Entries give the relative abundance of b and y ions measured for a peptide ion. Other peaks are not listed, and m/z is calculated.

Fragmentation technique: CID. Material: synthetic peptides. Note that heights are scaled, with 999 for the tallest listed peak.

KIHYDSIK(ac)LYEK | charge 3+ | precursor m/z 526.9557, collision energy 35
242.186 20 b2
276.155 70 y2
276.655 20 y4^2+
329.171 170 b5^2+
361.708 260 y5^2+
372.687 70 b6^2+
379.245 130 b3
418.250 120 y6^2+
429.229 450 b7^2+
439.219 280 y3
461.766 70 y7^2+
514.282 470 b8^2+
519.279 20 y8^2+
542.309 30 b4
552.303 579 y4
570.824 220 b9^2+
600.811 70 y9^2+
652.356 150 b10^2+
657.336 90 b5
669.340 100 y10^2+
716.877 280 b11^2+
722.408 999 y5
725.882 150 y11^2+
744.367 100 b6
835.492 80 y6
857.452 140 b7
922.524 160 y7
1027.557 30 b8
1037.551 30 y8
1140.641 10 b9
1200.615 10 y9

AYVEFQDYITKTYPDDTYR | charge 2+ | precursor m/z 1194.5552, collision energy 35
439.230 310 y3
463.219 30 b4
554.257 390 y4
610.287 40 b5
669.284 30 y5
738.346 60 b6
766.337 799 y6
768.372 50 y12^2+
853.373 140 b7
889.915 30 y14^2+
917.930 30 b15^2+
929.400 679 y7
963.449 260 y15^2+
1016.436 130 b8
1027.971 130 y16^2+
1030.448 999 y8
1077.505 170 y17^2+
1129.520 160 b9
1158.543 420 y9
1230.568 80 b10
1259.590 849 y10
1358.663 50 b11
1372.674 340 y11
1459.710 310 b12
1535.738 649 y12
1622.774 170 b13
1650.765 230 y13
1778.823 70 y14
1834.853 200 b15
1925.892 70 y15
1949.880 200 b16

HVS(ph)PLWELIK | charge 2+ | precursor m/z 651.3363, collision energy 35
237.135 330 b2
260.197 80 y2
307.639 40 b5^2+
373.281 120 y3
401.247 40 y6^2+
404.133 70 b3
465.199 40 b7^2+
502.324 210 y4
521.742 60 b8^2+
578.284 30 b9^2+
582.807 30 y9^2+
614.270 150 b5
688.403 130 y5
800.349 130 b6
801.487 70 y6
898.540 999 y7
929.392 250 b7
1042.476 200 b8
1065.538 290 y8
1155.560 150 b9
1164.606 60 y9

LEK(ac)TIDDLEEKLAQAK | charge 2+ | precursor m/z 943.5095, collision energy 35
346.208 40 y3
413.239 220 b3
417.246 150 y4
514.287 200 b4
515.301 50 y9^2+
530.330 160 y5
572.814 10 y10^2+
614.801 40 b10^2+
627.371 60 b5
630.328 10 y11^2+
658.425 190 y6
678.848 10 b11^2+
686.870 30 y12^2+
735.390 20 b12^2+
737.393 70 y13^2+
742.398 150 b6
787.467 260 y7
822.446 999 y14^2+
834.938 30 b14^2+
857.425 150 b7
870.457 180 b15^2+
886.967 120 y15^2+
916.510 250 y8
970.509 40 b8
1029.594 400 y9
1099.552 50 b9
1144.621 490 y10
1228.594 80 b10
1259.648 619 y11
1356.689 60 b11
1372.732 280 y12
1469.773 140 b12
1473.780 290 y13
1540.810 130 b13
1643.885 30 y14
1668.869 80 b14
1739.906 40 b15

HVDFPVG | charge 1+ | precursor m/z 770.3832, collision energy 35
237.135 90 b2
272.160 120 y3
352.162 160 b3
419.229 100 y4
499.230 999 b4
534.256 50 y5
596.283 80 b5
633.324 20 y6
695.351 290 b6

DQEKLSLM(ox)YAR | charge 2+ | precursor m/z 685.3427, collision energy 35
244.093 230 b2
246.156 20 y2
373.135 370 b3
409.219 50 y3
499.279 150 y8^2+
501.230 10 b4
556.255 100 y4
562.768 10 b9^2+
563.800 290 y9^2+
598.287 30 b10^2+
614.314 40 b5
627.829 999 y10^2+
669.339 40 y5
756.371 40 y6
869.455 20 y7
961.466 20 b8
997.550 350 y8
1126.593 200 y9

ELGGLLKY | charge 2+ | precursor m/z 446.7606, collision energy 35
182.081 999 y1
243.134 103 b2
300.155 29 b3
310.176 764 y2
325.697 132 y6^2+
356.224 29 b7^2+
357.177 29 b4
423.260 925 y3
470.261 29 b5
536.344 191 y4
583.345 59 b6
593.366 73 y5
650.387 470 y6
711.440 294 b7
763.471 44 y7

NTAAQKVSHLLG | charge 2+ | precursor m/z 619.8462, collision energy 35
189.123 20 y2
216.098 210 b2
287.135 80 b3
302.207 20 y3
307.666 10 b6^2+
358.172 110 b4
439.266 100 y4
441.264 20 y8^2+
469.246 230 b9^2+
476.782 60 y9^2+
486.231 90 b5
512.301 519 y10^2+
526.298 859 y5
562.825 140 y11^2+
582.330 999 b11^2+
614.326 20 b6
625.367 10 y6
713.394 110 b7
753.462 130 y7
800.426 130 b8
881.520 110 y8
937.485 160 b9
952.557 160 y9
1023.595 120 y10
1050.569 50 b10
1124.642 20 y11

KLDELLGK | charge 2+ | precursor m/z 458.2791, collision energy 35
147.113 28 y1
204.134 166 y2
242.186 55 b2
317.218 83 y3
357.213 111 b3
430.302 166 y4
486.256 28 b4
559.345 194 y5
599.340 55 b5
674.372 694 y6
712.424 194 b6
769.445 111 b7
787.456 999 y7